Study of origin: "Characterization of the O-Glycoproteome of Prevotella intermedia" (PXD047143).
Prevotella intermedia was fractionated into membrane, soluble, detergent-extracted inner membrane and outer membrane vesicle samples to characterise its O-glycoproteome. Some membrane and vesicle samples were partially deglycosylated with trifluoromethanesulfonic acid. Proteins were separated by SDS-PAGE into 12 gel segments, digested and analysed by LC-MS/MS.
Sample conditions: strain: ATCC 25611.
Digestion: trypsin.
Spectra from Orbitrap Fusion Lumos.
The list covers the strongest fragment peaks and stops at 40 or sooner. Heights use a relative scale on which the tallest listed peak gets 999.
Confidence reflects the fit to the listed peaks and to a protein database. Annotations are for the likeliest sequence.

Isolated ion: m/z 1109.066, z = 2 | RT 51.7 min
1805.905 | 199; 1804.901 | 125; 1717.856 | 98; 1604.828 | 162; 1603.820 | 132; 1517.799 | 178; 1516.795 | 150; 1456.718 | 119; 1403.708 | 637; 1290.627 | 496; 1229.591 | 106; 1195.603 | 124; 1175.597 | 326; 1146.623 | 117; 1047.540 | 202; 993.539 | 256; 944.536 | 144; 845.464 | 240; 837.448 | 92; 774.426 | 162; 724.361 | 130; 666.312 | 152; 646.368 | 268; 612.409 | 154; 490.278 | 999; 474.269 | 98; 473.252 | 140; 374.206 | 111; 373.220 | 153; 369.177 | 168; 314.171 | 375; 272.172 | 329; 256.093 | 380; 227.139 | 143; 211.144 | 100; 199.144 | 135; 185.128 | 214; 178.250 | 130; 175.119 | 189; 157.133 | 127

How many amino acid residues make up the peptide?
It has 21 residues.

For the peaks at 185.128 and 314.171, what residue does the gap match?
Difference 129.043, in line with glutamate (E) (residue mass 129.043).

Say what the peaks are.
175.12 → y1+
490.28 → y4+
646.37 → y6+
774.43 → y7+
845.46 → y8+
944.54 → y9+
1047.54 → y10+
1175.60 → y11+
1290.63 → y12+
1403.71 → y13+
1516.80 → y14+
1603.82 → y15+
1717.86 → y16+
1804.90 → y17+
185.13 → b2+
314.17 → b3+
473.25 → y4-NH3+
157.13 → a2+
1517.80 → y14+ isotope
1604.83 → y15+ isotope
1805.91 → y17+ isotope

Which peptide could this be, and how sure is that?
LAEVSNSIIDQCVAQGVPFAR (confidence 99%)

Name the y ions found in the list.
y1, y4, y6, y7, y8, y9, y10, y11, y12, y13, y14, y15, y16 and y17.